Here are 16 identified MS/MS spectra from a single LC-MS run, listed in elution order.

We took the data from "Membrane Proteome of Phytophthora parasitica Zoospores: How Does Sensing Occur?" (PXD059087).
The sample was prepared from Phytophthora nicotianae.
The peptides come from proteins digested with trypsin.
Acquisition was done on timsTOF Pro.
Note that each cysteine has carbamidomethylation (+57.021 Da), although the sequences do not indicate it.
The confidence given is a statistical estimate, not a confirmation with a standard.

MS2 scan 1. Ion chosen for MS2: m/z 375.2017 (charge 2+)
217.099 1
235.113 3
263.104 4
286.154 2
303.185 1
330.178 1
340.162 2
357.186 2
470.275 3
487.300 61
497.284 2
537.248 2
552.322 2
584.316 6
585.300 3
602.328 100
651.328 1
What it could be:
#1 FDVAAAR (fairly high)
Precursor error: +2.7 ppm; Bond coverage: 2 of 6
Assignments: 263.104: b2, 470.275: y5-NH3, 487.300: y5, 584.316: y6-H2O, 585.300: y6-NH3, 602.328: y6

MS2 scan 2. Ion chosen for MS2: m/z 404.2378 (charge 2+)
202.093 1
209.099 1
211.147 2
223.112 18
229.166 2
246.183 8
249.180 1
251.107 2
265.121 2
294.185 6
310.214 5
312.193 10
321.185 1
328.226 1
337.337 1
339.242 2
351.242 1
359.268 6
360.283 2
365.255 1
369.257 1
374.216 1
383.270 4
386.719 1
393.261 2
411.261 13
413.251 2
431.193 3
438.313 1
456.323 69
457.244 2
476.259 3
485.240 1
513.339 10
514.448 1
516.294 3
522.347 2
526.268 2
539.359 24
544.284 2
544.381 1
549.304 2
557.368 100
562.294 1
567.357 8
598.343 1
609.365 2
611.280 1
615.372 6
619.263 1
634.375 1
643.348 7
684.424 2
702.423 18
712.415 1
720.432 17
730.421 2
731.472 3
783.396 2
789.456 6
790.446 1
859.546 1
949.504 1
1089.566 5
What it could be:
#1 SYTPLVK (fairly high)
#2 SYTPIVK (very low)
Precursor error: +9.0 ppm; Bond coverage: 5 of 6
Assignments (top candidate): 211.147: internal-PL, 223.112: a2, 246.183: y2, 251.107: b2, 265.121: internal-YT, 294.185: internal-TPL-H2O, 310.214: internal-PLV, 312.193: internal-TPL, 359.268: y3, 411.261: internal-TPLV, 431.193: b4-H2O, 438.313: y4-H2O, 456.323: y4, 539.359: y5-H2O, 544.284: b5-H2O, 557.368: y5, 562.294: b5, 643.348: b6-H2O, 702.423: y6-H2O, 720.432: y6

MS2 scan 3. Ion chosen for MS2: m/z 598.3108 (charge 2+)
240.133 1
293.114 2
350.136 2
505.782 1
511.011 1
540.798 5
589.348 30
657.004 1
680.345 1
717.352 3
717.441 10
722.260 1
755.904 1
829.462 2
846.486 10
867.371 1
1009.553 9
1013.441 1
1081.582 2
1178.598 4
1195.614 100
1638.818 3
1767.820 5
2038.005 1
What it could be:
#1 DAYEKPVFAR (high)
Precursor error: +3.1 ppm; Bond coverage: 5 of 9
Assignments: 350.136: b3, 540.798: y9²⁺, 589.348: y5, 717.441: y6, 829.462: y7-NH3, 846.486: y7, 1009.553: y8, 1195.614: p

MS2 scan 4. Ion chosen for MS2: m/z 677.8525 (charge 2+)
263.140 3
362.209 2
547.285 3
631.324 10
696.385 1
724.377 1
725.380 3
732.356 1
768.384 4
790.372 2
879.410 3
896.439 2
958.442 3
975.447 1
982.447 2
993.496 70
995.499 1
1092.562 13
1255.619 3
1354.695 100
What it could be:
#1 VYVPQHPSGWGK (high)
Precursor error: +5.5 ppm; Bond coverage: 6 of 11; From protein: Serine protease (AM587_10002410, W2H5E9); Location: 309-320; Species: Phytophthora nicotianae
Assignments: 263.140: b2, 362.209: b3, 631.324: y6, 696.385: a6, 724.377: b6, 768.384: y7, 879.410: y8-NH3, 896.439: y8, 993.496: y9, 1092.562: y10, 1255.619: y11, 1354.695: p

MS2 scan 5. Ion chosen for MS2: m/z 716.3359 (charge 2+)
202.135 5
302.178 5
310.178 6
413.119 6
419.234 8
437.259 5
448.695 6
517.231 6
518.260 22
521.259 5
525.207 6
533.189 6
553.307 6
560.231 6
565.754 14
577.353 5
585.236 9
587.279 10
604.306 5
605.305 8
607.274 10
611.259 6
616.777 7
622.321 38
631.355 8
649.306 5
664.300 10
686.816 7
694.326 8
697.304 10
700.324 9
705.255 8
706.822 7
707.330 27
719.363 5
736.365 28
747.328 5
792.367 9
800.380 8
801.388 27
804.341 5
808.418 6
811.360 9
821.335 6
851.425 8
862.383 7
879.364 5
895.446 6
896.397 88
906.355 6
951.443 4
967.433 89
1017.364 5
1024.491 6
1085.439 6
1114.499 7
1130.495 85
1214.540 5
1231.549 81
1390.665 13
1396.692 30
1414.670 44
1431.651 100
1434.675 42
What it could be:
#1 SLTYACNPTNYK (high)
Precursor error: +5.0 ppm; Bond coverage: 7 of 11
Assignments: 310.178: y2, 448.695: y7²⁺, 518.260: b5-H2O, 565.754: y9²⁺, 604.306: y5-H2O, 607.274: y10-H2O²⁺, 622.321: y5, 664.300: y11-NH3²⁺, 707.330: p-H2O²⁺, 736.365: y6, 879.364: y7-NH3, 896.397: y7, 967.433: y8, 1130.495: y9, 1231.549: y10

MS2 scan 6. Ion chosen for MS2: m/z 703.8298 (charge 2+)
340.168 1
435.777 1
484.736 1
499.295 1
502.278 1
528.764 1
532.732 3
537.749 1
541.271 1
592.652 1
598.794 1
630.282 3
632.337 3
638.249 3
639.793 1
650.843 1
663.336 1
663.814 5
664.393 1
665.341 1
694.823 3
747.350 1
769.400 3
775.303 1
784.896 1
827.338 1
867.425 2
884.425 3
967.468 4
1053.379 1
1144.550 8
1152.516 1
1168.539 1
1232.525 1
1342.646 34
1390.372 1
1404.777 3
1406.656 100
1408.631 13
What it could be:
#1 FDLM[+15.9949]DHDTLQR (fairly high)
Precursor error: +11.0 ppm; Bond coverage: 6 of 10
Assignments: 499.295: y4-H2O, 630.282: y10²⁺, 632.337: y5, 638.249: b5, 694.823: p-H2O²⁺, 769.400: y6, 775.303: b6, 884.425: y7, 1144.550: y9, 1232.525: b10

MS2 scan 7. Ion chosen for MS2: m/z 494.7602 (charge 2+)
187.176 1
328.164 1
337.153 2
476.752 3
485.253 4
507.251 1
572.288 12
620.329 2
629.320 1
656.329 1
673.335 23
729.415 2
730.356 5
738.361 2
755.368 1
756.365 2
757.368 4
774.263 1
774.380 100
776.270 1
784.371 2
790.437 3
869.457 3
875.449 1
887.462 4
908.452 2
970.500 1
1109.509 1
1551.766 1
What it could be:
#1 TITTSYFR (high)
Precursor error: +3.3 ppm; Bond coverage: 5 of 7; From protein: Ras-related protein Rab-1 (AM587_10017679, W2GLB2); Location: 75-82; Species: Phytophthora nicotianae
Assignments: 328.164: y5-H2O²⁺, 485.253: y3, 572.288: y4, 673.335: y5, 756.365: y6-H2O, 774.380: y6, 869.457: y7-H2O, 887.462: y7

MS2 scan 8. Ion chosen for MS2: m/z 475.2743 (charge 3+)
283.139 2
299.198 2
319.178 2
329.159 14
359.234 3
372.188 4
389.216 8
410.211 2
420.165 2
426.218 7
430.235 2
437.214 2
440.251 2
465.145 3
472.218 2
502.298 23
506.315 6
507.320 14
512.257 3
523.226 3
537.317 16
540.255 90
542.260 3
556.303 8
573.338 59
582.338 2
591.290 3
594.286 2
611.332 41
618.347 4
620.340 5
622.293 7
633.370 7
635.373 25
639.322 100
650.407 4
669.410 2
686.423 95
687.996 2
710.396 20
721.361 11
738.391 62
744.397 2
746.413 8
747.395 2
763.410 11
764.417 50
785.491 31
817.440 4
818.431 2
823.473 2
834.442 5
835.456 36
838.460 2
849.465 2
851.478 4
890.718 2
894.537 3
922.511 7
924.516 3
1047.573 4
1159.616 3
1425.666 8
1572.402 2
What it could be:
#1 RGDPNVVIALAGNK (high)
Precursor error: +4.7 ppm; Bond coverage: 9 of 13
Assignments: 329.159: b3, 372.188: y4-NH3, 389.216: y4, 426.218: b4, 502.298: y5, 512.257: a5, 523.226: b5-NH3, 540.255: b5, 556.303: y6-NH3, 573.338: y6, 582.338: b12²⁺, 611.332: a6, 622.293: b6-NH3, 639.322: b6, 686.423: y7, 710.396: a7, 721.361: b7-NH3, 738.391: b7, 785.491: y8, 834.442: b8-NH3, 851.478: b8, 922.511: b9

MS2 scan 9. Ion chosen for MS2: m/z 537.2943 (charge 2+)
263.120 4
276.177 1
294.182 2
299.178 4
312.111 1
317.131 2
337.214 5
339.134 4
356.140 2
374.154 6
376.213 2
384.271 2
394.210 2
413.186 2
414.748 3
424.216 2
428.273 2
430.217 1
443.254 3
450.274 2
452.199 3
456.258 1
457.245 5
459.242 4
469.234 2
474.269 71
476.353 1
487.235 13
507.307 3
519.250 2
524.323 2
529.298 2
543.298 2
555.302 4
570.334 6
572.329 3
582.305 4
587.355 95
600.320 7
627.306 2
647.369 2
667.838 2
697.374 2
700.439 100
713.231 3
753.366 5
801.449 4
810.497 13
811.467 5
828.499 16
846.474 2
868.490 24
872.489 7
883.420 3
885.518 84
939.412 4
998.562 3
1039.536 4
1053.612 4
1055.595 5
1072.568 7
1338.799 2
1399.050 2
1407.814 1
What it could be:
#1 GMGQILPTTR (high)
Precursor error: +3.8 ppm; Bond coverage: 6 of 9
Assignments: 294.182: y5²⁺, 317.131: internal-MGQ, 356.140: b4-H2O, 374.154: b4, 414.748: y7²⁺, 430.217: internal-MGQI, 456.258: y4-H2O, 457.245: y4-NH3, 459.242: a5, 474.269: y4, 487.235: b5, 570.334: y5-NH3, 572.329: a6, 582.305: b6-H2O, 587.355: y5, 600.320: b6, 697.374: b7, 700.439: y6, 811.467: y7-NH3, 828.499: y7, 868.490: y8-NH3, 885.518: y8

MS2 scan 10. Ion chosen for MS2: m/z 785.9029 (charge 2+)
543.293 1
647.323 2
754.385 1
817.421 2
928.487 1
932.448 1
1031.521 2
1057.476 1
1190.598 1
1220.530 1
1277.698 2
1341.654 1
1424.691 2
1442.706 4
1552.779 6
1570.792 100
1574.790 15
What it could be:
#1 KTYFVDGLHFSEK (fairly high)
Precursor error: +5.4 ppm; Bond coverage: 7 of 12
Assignments: 647.323: y5, 754.385: b6, 817.421: y7, 932.448: y8, 1031.521: y9, 1190.598: b10-H2O, 1341.654: y11, 1424.691: b12, 1442.706: y12, 1570.792: p

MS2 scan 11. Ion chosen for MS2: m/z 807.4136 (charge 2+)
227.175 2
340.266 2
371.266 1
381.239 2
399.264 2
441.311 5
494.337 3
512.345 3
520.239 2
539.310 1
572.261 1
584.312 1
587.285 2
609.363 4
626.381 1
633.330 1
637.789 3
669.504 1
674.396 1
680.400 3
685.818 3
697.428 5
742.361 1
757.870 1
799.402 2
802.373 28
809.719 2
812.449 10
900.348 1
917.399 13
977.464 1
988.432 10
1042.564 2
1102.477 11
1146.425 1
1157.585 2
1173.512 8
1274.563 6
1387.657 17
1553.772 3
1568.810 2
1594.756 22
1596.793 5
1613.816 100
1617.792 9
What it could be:
#1 LLLTANADPNATDER (high)
Precursor error: +4.3 ppm; Bond coverage: 8 of 14
Assignments: 227.175: b2, 340.266: b3, 399.264: internal-LLTA, 441.311: b4, 494.337: b5-H2O, 512.345: b5, 520.239: y4, 609.363: b6-NH3, 626.381: b6, 637.789: y12²⁺, 680.400: b7-NH3, 685.818: y13-NH3²⁺, 697.428: b7, 742.361: y14-NH3²⁺, 802.373: y7, 812.449: b8, 917.399: y8, 988.432: y9, 1102.477: y10, 1173.512: y11, 1274.563: y12, 1387.657: y13, 1613.816: p

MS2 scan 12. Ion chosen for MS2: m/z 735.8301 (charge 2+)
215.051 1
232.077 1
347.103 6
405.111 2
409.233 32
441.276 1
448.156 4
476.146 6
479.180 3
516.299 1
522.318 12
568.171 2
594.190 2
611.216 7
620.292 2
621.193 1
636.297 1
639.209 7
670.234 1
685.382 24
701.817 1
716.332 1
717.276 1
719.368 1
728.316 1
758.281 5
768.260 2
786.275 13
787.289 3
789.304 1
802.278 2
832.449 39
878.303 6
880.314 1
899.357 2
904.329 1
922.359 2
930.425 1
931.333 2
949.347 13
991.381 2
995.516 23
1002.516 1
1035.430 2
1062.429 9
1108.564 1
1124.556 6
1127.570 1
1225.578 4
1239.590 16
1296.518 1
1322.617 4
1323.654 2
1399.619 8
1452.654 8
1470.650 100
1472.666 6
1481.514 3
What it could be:
#1 ACDEYFYIPHR (high)
Precursor error: +4.0 ppm; Bond coverage: 8 of 10
Assignments: 232.077: b2, 347.103: b3, 405.111: internal-CDE, 409.233: y3, 476.146: b4, 522.318: y4, 568.171: internal-CDEY, 611.216: a5, 620.292: y9²⁺, 621.193: b5-H2O, 639.209: b5, 685.382: y5, 758.281: a6, 768.260: b6-H2O, 786.275: b6, 832.449: y6, 931.333: b7-H2O, 949.347: b7, 995.516: y7, 1062.429: b8, 1124.556: y8, 1239.590: y9, 1399.619: y10, 1470.650: p

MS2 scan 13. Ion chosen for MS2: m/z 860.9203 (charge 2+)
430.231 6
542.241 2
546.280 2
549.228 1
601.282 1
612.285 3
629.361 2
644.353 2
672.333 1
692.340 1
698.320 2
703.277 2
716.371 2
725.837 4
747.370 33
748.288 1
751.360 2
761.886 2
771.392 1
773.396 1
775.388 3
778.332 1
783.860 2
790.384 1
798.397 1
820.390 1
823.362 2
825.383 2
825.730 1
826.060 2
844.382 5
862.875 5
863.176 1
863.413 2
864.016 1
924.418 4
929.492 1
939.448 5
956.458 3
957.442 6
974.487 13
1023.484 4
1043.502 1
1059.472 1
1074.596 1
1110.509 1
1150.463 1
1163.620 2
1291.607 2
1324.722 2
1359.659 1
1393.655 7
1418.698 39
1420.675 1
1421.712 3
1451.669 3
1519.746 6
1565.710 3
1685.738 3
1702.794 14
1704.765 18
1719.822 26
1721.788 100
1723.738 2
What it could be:
#1 SNTPCSTLLPGYPADK (fairly high)
Precursor error: +7.1 ppm; Bond coverage: 6 of 15
Assignments: 430.231: y4, 747.370: y7, 748.288: b7, 751.360: y14-H2O²⁺, 956.458: b9-H2O, 957.442: b9-NH3, 1074.596: y10, 1110.509: b11-H2O, 1291.607: b12, 1418.698: y13, 1519.746: y14

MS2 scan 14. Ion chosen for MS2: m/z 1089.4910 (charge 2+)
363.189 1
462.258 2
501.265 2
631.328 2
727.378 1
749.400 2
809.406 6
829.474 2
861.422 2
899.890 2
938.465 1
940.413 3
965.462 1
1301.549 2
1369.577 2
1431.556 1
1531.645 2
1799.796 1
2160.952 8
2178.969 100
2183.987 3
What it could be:
#1 SNVISFTESDCEPSYVESK (fairly high)
Precursor error: +9.4 ppm; Bond coverage: 5 of 18
Assignments: 363.189: y3, 462.258: y4, 501.265: b5, 809.406: y7, 965.462: b9, 1369.577: b12

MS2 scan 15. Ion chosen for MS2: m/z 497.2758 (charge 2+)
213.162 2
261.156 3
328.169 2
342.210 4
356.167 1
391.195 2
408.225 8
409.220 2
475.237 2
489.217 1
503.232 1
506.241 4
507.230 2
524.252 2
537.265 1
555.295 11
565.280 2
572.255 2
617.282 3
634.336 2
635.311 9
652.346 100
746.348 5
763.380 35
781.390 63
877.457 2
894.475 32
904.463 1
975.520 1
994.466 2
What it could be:
#1 VLEPFFNK (high)
Precursor error: +4.0 ppm; Bond coverage: 6 of 7; From protein: H(+)-transporting two-sector ATPase (AM587_10013361, W2I7V0); Location: 463-470; Species: Phytophthora nicotianae
Assignments: 213.162: b2, 261.156: y2, 391.195: y6²⁺, 408.225: y3, 506.241: internal-PFFN, 555.295: y4, 652.346: y5, 763.380: y6-H2O, 781.390: y6, 894.475: y7

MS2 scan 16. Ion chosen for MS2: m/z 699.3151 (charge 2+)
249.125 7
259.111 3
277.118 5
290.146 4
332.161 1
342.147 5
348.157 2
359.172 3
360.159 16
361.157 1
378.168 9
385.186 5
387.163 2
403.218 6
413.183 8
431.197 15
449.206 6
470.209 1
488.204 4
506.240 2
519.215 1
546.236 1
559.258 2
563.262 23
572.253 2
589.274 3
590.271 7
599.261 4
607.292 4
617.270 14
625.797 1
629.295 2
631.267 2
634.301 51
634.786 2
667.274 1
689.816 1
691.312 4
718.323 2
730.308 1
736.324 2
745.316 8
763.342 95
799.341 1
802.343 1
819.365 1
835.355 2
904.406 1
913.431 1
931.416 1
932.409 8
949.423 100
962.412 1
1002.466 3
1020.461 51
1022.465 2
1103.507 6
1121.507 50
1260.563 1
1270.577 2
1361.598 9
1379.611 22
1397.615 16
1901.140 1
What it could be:
#1 EFTAWEACLDR (high)
Precursor error: +5.4 ppm; Bond coverage: 8 of 10
Assignments: 249.125: a2, 259.111: b2-H2O, 277.118: b2, 290.146: y2, 359.172: internal-TAW, 360.159: b3-H2O, 378.168: b3, 431.197: b4-H2O, 449.206: b4, 506.240: internal-FTAW, 546.236: y4-NH3, 563.262: y4, 617.270: b5-H2O, 634.301: y5, 634.786: y10²⁺, 763.342: y6, 835.355: b7, 931.416: y7-H2O, 932.409: y7-NH3, 949.423: y7, 1020.461: y8, 1103.507: y9-H2O, 1121.507: y9, 1397.615: p